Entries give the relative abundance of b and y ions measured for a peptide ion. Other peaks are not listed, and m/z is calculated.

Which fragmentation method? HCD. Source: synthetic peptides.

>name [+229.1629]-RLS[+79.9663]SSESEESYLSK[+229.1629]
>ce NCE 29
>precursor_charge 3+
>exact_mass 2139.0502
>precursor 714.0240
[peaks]
{"mz": 193.639, "i": 3} b(1)^2
{"mz": 250.181, "i": 1} b(2)^2
{"mz": 288.700, "i": 2} y(3)^2
{"mz": 333.681, "i": 4} b(3)^2
{"mz": 376.276, "i": 33} y(1)
{"mz": 386.271, "i": 3} b(1)
{"mz": 420.713, "i": 1} b(5)^2
{"mz": 463.308, "i": 100} y(2)
{"mz": 485.234, "i": 12} b(6)^2
{"mz": 499.355, "i": 1} b(2)
{"mz": 528.750, "i": 4} b(7)^2
{"mz": 576.392, "i": 66} y(3)
{"mz": 593.271, "i": 11} b(8)^2
{"mz": 657.792, "i": 28} b(9)^2
{"mz": 666.354, "i": 3} b(3)
{"mz": 701.308, "i": 13} b(10)^2
{"mz": 739.455, "i": 25} y(4)
{"mz": 782.840, "i": 7} b(11)^2
{"mz": 826.487, "i": 25} y(5)
{"mz": 839.382, "i": 6} b(12)^2
{"mz": 955.530, "i": 9} y(6)
{"mz": 1084.572, "i": 3} y(7)
{"mz": 1171.604, "i": 6} y(8)
{"mz": 1300.647, "i": 1} y(9)
{"mz": 1387.679, "i": 2} y(10)
{"mz": 1474.711, "i": 2} y(11)

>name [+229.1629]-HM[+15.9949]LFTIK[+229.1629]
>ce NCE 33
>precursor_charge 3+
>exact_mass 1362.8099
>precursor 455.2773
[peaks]
{"mz": 184.118, "i": 5} b(1)^2
{"mz": 245.184, "i": 2} y(2)^2
{"mz": 257.636, "i": 100} b(2)^2
{"mz": 314.178, "i": 48} b(3)^2
{"mz": 367.229, "i": 38} b(1)
{"mz": 376.276, "i": 72} y(1)
{"mz": 387.712, "i": 5} b(4)^2
{"mz": 438.236, "i": 3} b(5)^2
{"mz": 489.360, "i": 44} y(2)
{"mz": 514.265, "i": 31} b(2)
{"mz": 590.407, "i": 61} y(3)
{"mz": 627.349, "i": 17} b(3)
{"mz": 737.476, "i": 14} y(4)
{"mz": 774.417, "i": 3} b(4)
{"mz": 850.560, "i": 1} y(5)

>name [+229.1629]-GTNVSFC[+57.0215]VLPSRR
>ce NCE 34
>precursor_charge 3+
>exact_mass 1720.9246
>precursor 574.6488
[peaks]
{"mz": 166.114, "i": 2} y(2)^2
{"mz": 175.119, "i": 75} y(1)
{"mz": 258.156, "i": 40} y(4)^2
{"mz": 287.192, "i": 3} b(1)
{"mz": 314.698, "i": 26} y(5)^2
{"mz": 331.220, "i": 1} y(2)
{"mz": 364.232, "i": 11} y(6)^2
{"mz": 388.239, "i": 5} b(2)
{"mz": 444.248, "i": 20} y(7)^2
{"mz": 502.282, "i": 65} b(3)
{"mz": 515.305, "i": 100} y(4)
{"mz": 517.782, "i": 18} y(8)^2
{"mz": 561.298, "i": 13} y(9)^2
{"mz": 601.351, "i": 66} b(4)
{"mz": 610.832, "i": 5} y(10)^2
{"mz": 628.389, "i": 28} y(5)
{"mz": 667.854, "i": 4} y(11)^2
{"mz": 688.383, "i": 63} b(5)
{"mz": 718.377, "i": 5} y(12)^2
{"mz": 727.457, "i": 12} y(6)
{"mz": 774.414, "i": 34} b(12)^2
{"mz": 835.451, "i": 39} b(6)
{"mz": 887.488, "i": 10} y(7)
{"mz": 995.482, "i": 28} b(7)
{"mz": 1034.556, "i": 2} y(8)
{"mz": 1094.550, "i": 15} b(8)
{"mz": 1121.588, "i": 2} y(9)
{"mz": 1207.634, "i": 7} b(9)

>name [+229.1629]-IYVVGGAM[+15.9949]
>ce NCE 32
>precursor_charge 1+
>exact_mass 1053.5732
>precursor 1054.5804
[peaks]
{"mz": 166.053, "i": 3} y(1)
{"mz": 237.090, "i": 1} y(2)
{"mz": 343.254, "i": 36} b(1)
{"mz": 351.133, "i": 3} y(4)
{"mz": 450.202, "i": 3} y(5)
{"mz": 506.318, "i": 74} b(2)
{"mz": 605.386, "i": 100} b(3)
{"mz": 704.454, "i": 58} b(4)
{"mz": 761.476, "i": 22} b(5)
{"mz": 818.497, "i": 23} b(6)
{"mz": 889.534, "i": 19} b(7)

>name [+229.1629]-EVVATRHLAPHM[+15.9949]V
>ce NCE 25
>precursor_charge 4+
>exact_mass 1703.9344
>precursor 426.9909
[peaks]
{"mz": 118.086, "i": 2} y(1)
{"mz": 250.120, "i": 3} y(4)^2
{"mz": 265.122, "i": 13} y(2)
{"mz": 341.536, "i": 10} b(7)^3
{"mz": 359.213, "i": 33} b(1)
{"mz": 379.231, "i": 17} b(8)^3
{"mz": 383.538, "i": 5} y(10)^3
{"mz": 402.181, "i": 8} y(3)
{"mz": 402.910, "i": 22} b(9)^3
{"mz": 416.561, "i": 5} y(11)^3
{"mz": 443.271, "i": 12} b(6)^2
{"mz": 458.281, "i": 100} b(2)
{"mz": 480.947, "i": 33} b(11)^3
{"mz": 499.233, "i": 49} y(4)
{"mz": 511.801, "i": 89} b(7)^2
{"mz": 529.959, "i": 5} b(12)^3
{"mz": 539.285, "i": 14} y(9)^2
{"mz": 557.350, "i": 16} b(3)
{"mz": 568.343, "i": 17} b(8)^2
{"mz": 570.270, "i": 7} y(5)
{"mz": 574.803, "i": 64} y(10)^2
{"mz": 603.861, "i": 29} b(9)^2
{"mz": 624.338, "i": 6} y(11)^2
{"mz": 652.388, "i": 4} b(10)^2

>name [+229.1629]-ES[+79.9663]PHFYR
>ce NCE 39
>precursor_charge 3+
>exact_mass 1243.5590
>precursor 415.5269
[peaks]
{"mz": 175.119, "i": 49} y(1)
{"mz": 311.658, "i": 30} y(4)^2
{"mz": 338.182, "i": 32} y(2)
{"mz": 359.213, "i": 26} b(1)
{"mz": 360.185, "i": 4} y(5)^2
{"mz": 380.665, "i": 1} b(4)^2
{"mz": 485.251, "i": 100} y(3)
{"mz": 526.211, "i": 2} b(2)
{"mz": 622.310, "i": 35} y(4)
{"mz": 719.362, "i": 3} y(5)

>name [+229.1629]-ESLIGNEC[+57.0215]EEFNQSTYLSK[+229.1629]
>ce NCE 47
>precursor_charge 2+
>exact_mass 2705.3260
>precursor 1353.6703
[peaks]
{"mz": 359.213, "i": 64} b(1)
{"mz": 376.276, "i": 17} y(1)
{"mz": 446.245, "i": 100} b(2)
{"mz": 463.308, "i": 21} y(2)
{"mz": 559.329, "i": 55} b(3)
{"mz": 576.392, "i": 10} y(3)
{"mz": 672.413, "i": 20} b(4)
{"mz": 729.434, "i": 10} b(5)
{"mz": 739.455, "i": 5} y(4)
{"mz": 840.503, "i": 2} y(5)
{"mz": 843.477, "i": 8} b(6)
{"mz": 927.535, "i": 2} y(6)
{"mz": 972.520, "i": 5} b(7)
{"mz": 1132.551, "i": 1} b(8)
{"mz": 1261.593, "i": 1} b(9)

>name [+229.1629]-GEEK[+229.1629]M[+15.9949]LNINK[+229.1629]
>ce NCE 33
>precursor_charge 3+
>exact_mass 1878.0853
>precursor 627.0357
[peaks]
{"mz": 287.192, "i": 13} b(1)
{"mz": 376.276, "i": 70} y(1)
{"mz": 416.234, "i": 37} b(2)
{"mz": 451.771, "i": 42} b(4)^2
{"mz": 490.319, "i": 100} y(2)
{"mz": 525.289, "i": 55} b(5)^2
{"mz": 545.277, "i": 38} b(3)
{"mz": 581.831, "i": 67} b(6)^2
{"mz": 603.403, "i": 72} y(3)
{"mz": 638.852, "i": 82} b(7)^2
{"mz": 667.915, "i": 30} y(7)^2
{"mz": 695.394, "i": 42} b(8)^2
{"mz": 717.446, "i": 71} y(4)
{"mz": 732.436, "i": 22} y(8)^2
{"mz": 752.416, "i": 25} b(9)^2
{"mz": 796.958, "i": 7} y(9)^2

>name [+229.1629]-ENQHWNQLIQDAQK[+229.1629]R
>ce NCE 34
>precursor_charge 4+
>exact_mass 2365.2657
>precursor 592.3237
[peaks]
{"mz": 175.119, "i": 9} y(1)
{"mz": 330.721, "i": 1} y(3)^2
{"mz": 359.213, "i": 5} b(1)
{"mz": 366.240, "i": 97} y(4)^2
{"mz": 369.690, "i": 59} b(4)^2
{"mz": 423.753, "i": 3} y(5)^2
{"mz": 462.730, "i": 25} b(5)^2
{"mz": 473.256, "i": 12} b(2)
{"mz": 487.783, "i": 15} y(6)^2
{"mz": 519.751, "i": 31} b(6)^2
{"mz": 543.641, "i": 2} y(11)^3
{"mz": 544.325, "i": 40} y(7)^2
{"mz": 583.781, "i": 43} b(7)^2
{"mz": 589.327, "i": 11} y(12)^3
{"mz": 600.867, "i": 49} y(8)^2
{"mz": 601.314, "i": 71} b(3)
{"mz": 640.323, "i": 15} b(8)^2
{"mz": 664.896, "i": 40} y(9)^2
{"mz": 696.865, "i": 4} b(9)^2
{"mz": 721.917, "i": 100} y(10)^2
{"mz": 731.392, "i": 3} b(14)^3
{"mz": 731.473, "i": 3} y(4)
{"mz": 738.373, "i": 48} b(4)
{"mz": 760.894, "i": 1} b(10)^2
{"mz": 814.957, "i": 42} y(11)^2
{"mz": 818.407, "i": 6} b(11)^2
{"mz": 846.500, "i": 2} y(5)
{"mz": 883.487, "i": 2} y(12)^2
{"mz": 924.453, "i": 1} b(5)
{"mz": 974.558, "i": 3} y(6)
{"mz": 1087.642, "i": 2} y(7)
{"mz": 1200.726, "i": 2} y(8)

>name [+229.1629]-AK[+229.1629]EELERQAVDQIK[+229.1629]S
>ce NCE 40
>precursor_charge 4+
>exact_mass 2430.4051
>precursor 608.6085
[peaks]
{"mz": 301.207, "i": 7} b(1)
{"mz": 329.736, "i": 3} b(2)^2
{"mz": 394.258, "i": 10} b(3)^2
{"mz": 438.931, "i": 10} b(7)^3
{"mz": 458.779, "i": 21} b(4)^2
{"mz": 463.308, "i": 48} y(2)
{"mz": 481.617, "i": 3} b(8)^3
{"mz": 505.296, "i": 3} b(9)^3
{"mz": 515.321, "i": 14} b(5)^2
{"mz": 538.319, "i": 7} b(10)^3
{"mz": 576.661, "i": 100} b(11)^3
{"mz": 579.842, "i": 21} b(6)^2
{"mz": 619.347, "i": 17} b(12)^3
{"mz": 637.375, "i": 10} y(9)^2
{"mz": 657.042, "i": 3} b(13)^3
{"mz": 657.893, "i": 10} b(7)^2
{"mz": 704.450, "i": 31} y(4)
{"mz": 758.438, "i": 21} y(11)^2
{"mz": 819.477, "i": 10} y(5)
{"mz": 864.488, "i": 21} b(11)^2
{"mz": 928.518, "i": 14} b(12)^2
{"mz": 985.060, "i": 3} b(13)^2

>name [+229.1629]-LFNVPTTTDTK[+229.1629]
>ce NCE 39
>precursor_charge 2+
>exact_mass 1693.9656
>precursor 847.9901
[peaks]
{"mz": 343.254, "i": 39} b(1)
{"mz": 376.276, "i": 18} y(1)
{"mz": 477.323, "i": 62} y(2)
{"mz": 490.323, "i": 31} b(2)
{"mz": 592.350, "i": 9} y(3)
{"mz": 604.366, "i": 100} b(3)
{"mz": 693.398, "i": 10} y(4)
{"mz": 703.434, "i": 43} b(4)
{"mz": 794.446, "i": 9} y(5)
{"mz": 895.493, "i": 5} y(6)
{"mz": 992.546, "i": 64} y(7)
{"mz": 1002.582, "i": 2} b(7)
{"mz": 1091.615, "i": 5} y(8)
{"mz": 1205.657, "i": 5} y(9)
{"mz": 1218.657, "i": 7} b(9)
{"mz": 1352.726, "i": 6} y(10)

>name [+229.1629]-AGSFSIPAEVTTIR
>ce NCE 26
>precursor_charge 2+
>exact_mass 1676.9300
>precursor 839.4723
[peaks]
{"mz": 175.119, "i": 43} y(1)
{"mz": 301.207, "i": 29} b(1)
{"mz": 445.261, "i": 29} b(3)
{"mz": 589.367, "i": 29} y(5)
{"mz": 592.329, "i": 14} b(4)
{"mz": 679.361, "i": 29} b(5)
{"mz": 792.445, "i": 100} b(6)
{"mz": 886.499, "i": 86} y(8)
{"mz": 1086.615, "i": 14} y(10)
{"mz": 1089.578, "i": 14} b(9)
{"mz": 1377.737, "i": 14} y(13)

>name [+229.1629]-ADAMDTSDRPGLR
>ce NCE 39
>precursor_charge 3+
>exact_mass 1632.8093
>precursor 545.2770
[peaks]
{"mz": 175.119, "i": 69} y(1)
{"mz": 221.642, "i": 5} y(4)^2
{"mz": 288.203, "i": 3} y(2)
{"mz": 299.693, "i": 39} y(5)^2
{"mz": 301.207, "i": 15} b(1)
{"mz": 345.224, "i": 10} y(3)
{"mz": 357.206, "i": 3} y(6)^2
{"mz": 400.722, "i": 3} y(7)^2
{"mz": 416.234, "i": 100} b(2)
{"mz": 442.277, "i": 83} y(4)
{"mz": 451.246, "i": 32} y(8)^2
{"mz": 487.271, "i": 76} b(3)
{"mz": 574.280, "i": 2} y(10)^2
{"mz": 596.777, "i": 3} b(9)^2
{"mz": 598.378, "i": 4} y(5)
{"mz": 609.798, "i": 11} y(11)^2
{"mz": 618.312, "i": 24} b(4)
{"mz": 667.312, "i": 3} y(12)^2
{"mz": 673.814, "i": 2} b(11)^2
{"mz": 733.339, "i": 47} b(5)
{"mz": 834.386, "i": 3} b(6)
{"mz": 921.419, "i": 2} b(7)
{"mz": 1036.445, "i": 6} b(8)

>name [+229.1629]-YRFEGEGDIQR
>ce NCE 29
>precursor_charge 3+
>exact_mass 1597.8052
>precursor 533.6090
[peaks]
{"mz": 175.119, "i": 26} y(1)
{"mz": 275.171, "i": 5} b(2)^2
{"mz": 303.178, "i": 3} y(2)
{"mz": 393.234, "i": 2} b(1)
{"mz": 413.226, "i": 15} b(4)^2
{"mz": 416.262, "i": 45} y(3)
{"mz": 441.737, "i": 1} b(5)^2
{"mz": 506.258, "i": 8} b(6)^2
{"mz": 531.289, "i": 3} y(4)
{"mz": 588.310, "i": 16} y(5)
{"mz": 592.283, "i": 100} b(8)^2
{"mz": 648.825, "i": 11} b(9)^2
{"mz": 712.854, "i": 13} b(10)^2
{"mz": 717.353, "i": 3} y(6)
{"mz": 774.374, "i": 11} y(7)
{"mz": 903.417, "i": 1} y(8)
{"mz": 1050.485, "i": 2} y(9)